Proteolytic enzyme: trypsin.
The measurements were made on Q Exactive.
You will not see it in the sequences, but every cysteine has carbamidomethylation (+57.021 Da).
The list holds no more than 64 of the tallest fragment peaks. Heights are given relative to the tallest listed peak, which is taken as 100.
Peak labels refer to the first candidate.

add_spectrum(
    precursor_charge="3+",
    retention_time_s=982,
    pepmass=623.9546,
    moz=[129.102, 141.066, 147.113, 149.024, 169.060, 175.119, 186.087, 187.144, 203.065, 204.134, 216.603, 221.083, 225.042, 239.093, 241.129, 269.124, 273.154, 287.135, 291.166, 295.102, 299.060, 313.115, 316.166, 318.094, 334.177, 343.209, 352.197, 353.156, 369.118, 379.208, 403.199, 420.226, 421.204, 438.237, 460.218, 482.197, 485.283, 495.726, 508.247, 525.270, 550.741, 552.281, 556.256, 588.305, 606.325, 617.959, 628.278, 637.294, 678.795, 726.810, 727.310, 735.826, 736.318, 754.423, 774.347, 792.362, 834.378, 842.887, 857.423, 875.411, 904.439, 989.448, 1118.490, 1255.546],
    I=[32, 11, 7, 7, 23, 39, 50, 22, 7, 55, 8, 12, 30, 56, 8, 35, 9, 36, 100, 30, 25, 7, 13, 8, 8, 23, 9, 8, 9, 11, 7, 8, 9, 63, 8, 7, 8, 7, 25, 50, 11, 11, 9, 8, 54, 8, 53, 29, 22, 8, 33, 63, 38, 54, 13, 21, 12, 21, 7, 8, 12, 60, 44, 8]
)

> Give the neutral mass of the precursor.
1868.842 Da, which is the difference m/z − 1.00728 multiplied by 3.

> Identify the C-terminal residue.
Arginine [R].

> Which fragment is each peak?
175.119 y1 +R; 379.208 y3 +GF; 508.247 y4 +E; 637.294 y5 +E; 774.347 y6 +H; 875.411 y7 +T; 989.448 y9 +GG; 1118.490 y10 +E; 1255.546 y11 +H; 628.278 y11^2; 678.795 y12^2 +T; 735.826 y13^2 +N; 792.362 y14^2 +I; 842.887 y15^2 +T; 186.087 b2 +AN; 287.135 b3 +T; 550.741 y10-18^2; 726.810 y13-18^2; 727.310 y13-17^2; 834.378 y15-17^2; 169.060 b2-17; 269.124 b3-18; 617.959 p-18^3; 353.156 internal NTH; 482.197 internal NTHE

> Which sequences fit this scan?
ANTINTHEGGTHEEGFR, 0.99

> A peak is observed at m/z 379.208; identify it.
mz=379.208; ion=y3; description=the last 3 residues (GFR), charge 1+

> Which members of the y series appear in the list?
y1, y3, y4, y5, y6, y7, y9, y10, y11, y12, y13, y14 and y15.